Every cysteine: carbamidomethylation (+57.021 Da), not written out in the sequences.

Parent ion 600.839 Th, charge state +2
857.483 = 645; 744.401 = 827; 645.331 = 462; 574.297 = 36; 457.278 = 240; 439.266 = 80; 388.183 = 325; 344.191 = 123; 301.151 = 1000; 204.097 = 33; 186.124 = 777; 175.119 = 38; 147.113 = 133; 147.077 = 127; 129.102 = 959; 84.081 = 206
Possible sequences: {"SAGKIVAEQAAR": "45%", "SAGKLVAEQAAR": "45%"}
The I/L forms fit the peaks equally well.
Precursor neutral mass: 1199.663 Da
Peaks accounted for for the leading candidate: y7 = 744.401; int(GK) = 186.124; y8 = 857.483; y6 = 645.331; b5 = 457.278; imm(K-NH3) = 84.081; b4 = 344.191; b5-H2O = 439.266; y1 = 175.119; y5 = 574.297

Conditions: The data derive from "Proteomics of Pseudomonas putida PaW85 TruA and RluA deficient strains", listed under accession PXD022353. Sampled organism(s): Pseudomonas putida KT2440. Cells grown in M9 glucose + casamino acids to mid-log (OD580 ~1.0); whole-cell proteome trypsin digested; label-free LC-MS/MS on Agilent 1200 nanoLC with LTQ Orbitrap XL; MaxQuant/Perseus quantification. Conditions of this sample: strain: PaW85 (KT2440 isogenic); material: whole cells; genotype: rluA deletion; medium: M9 glucose + casamino acids; time: mid-log phase. The digest was prepared with trypsin. What were the spectra measured on? LTQ Orbitrap XL.